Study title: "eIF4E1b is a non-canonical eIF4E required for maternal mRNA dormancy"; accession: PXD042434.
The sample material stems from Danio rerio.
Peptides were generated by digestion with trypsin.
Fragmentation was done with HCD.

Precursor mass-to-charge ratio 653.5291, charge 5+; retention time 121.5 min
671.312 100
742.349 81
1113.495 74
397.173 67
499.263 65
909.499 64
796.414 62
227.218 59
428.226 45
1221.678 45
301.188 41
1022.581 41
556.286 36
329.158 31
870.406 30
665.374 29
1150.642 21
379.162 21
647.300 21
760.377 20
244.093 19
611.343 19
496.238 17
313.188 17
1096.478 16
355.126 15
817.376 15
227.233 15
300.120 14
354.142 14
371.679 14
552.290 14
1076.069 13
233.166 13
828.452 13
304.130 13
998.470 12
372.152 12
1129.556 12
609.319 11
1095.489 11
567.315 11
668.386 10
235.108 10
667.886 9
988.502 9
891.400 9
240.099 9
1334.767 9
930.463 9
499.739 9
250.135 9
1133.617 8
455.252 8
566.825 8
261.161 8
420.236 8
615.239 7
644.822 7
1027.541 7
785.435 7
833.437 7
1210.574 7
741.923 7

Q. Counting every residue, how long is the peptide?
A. It contains 31 residues.

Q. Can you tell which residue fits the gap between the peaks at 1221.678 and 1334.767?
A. The distance between the peaks is 113.089, which fits the residue mass of leucine or isoleucine (L/I), 113.084.

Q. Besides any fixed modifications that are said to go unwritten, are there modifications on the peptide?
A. Yes, the peptide is modified: deamidation on N7.

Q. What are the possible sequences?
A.
1. RGDVAGN(+0.98)AQQDPPSDVSSFIAQIIMLNHPGK 99%

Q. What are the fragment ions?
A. 301.19 y3 | 552.29 y5 | 665.37 y6 | 796.41 y7 | 909.50 y8 | 455.25 y8^2 | 1022.58 y9 | 1150.64 y10 | 1221.68 y11 | 611.34 y11^2 | 1334.77 y12 | 667.89 y12^2 | 828.45 y15^2 | 1027.54 y19^2 | 1076.07 y20^2 | 329.16 b3 | 428.23 b4 | 499.26 b5 | 250.14 b5^2 | 556.29 b6 | 671.31 b7 | 742.35 b8 | 371.68 b8^2 | 870.41 b9 | 998.47 b10 | 499.74 b10^2 | 1113.50 b11 | 420.24 y4-18 | 1133.62 y10-17 | 567.32 y10-17^2 | 1095.49 b11-18 | 233.17 int. FI-28 | 235.11 int. SF | 244.09 int. QD | 261.16 int. FI | 300.12 int. PSD | 313.19 int. IAQ | 372.15 int. QQD | 397.17 int. DPPS | 496.24 int. MLNH | 668.39 y12^2 13C

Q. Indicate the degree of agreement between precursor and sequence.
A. Computed m/z 653.5281, giving +1.5 ppm error.

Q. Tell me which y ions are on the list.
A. y3, y5, y6, y7, y8, y9, y10, y11, y12, y15, y19 and y20.